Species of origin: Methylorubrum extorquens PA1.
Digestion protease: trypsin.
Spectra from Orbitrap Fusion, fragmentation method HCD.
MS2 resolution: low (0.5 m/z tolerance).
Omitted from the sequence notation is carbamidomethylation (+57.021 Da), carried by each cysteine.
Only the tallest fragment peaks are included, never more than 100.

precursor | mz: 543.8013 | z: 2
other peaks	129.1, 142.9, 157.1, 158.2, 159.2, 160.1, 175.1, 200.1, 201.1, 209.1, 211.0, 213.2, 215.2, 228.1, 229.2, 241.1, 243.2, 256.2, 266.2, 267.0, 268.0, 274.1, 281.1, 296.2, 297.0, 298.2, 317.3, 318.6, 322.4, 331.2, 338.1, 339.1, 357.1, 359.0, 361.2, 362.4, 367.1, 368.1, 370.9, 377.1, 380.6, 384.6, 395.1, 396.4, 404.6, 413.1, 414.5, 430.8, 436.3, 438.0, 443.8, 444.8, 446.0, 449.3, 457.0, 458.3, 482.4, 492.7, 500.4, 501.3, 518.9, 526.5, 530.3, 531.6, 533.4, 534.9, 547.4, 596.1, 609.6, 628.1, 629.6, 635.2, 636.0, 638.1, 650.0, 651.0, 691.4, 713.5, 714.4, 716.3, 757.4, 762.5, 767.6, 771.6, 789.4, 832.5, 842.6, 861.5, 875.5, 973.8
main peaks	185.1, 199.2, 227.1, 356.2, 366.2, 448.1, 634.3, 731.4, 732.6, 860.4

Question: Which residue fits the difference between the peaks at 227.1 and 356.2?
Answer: The interval measures 129.1 and matches glutamate (E), residue mass 129.0.

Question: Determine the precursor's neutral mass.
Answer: Neutral mass = 2 × (m/z − 1.00728) = 1085.588 Da.

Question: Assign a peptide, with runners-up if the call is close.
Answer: LIEPSVSWR
Probability correct: 0.99

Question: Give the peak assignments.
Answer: 175.1 (y1), 361.2 (y2), 448.1 (y3), 547.4 (y4), 274.1 (y4++), 634.3 (y5), 731.4 (y6), 366.2 (y6++), 860.4 (y7), 227.1 (b2), 356.2 (b3), 157.1 (y1-H2O), 209.1 (b2-H2O), 199.2 (a2), 159.2 (imm(W)), 357.1 (b3 isotope), 362.4 (y2 isotope), 449.3 (y3 isotope), 635.2 (y5 isotope), 732.6 (y6 isotope), 861.5 (y7 isotope)

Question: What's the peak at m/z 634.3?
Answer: The ion at m/z 634.3 is y5, corresponding to the last 5 residues (SVSWR), charge 1+.

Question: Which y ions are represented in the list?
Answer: y1, y2, y3, y4, y5, y6 and y7.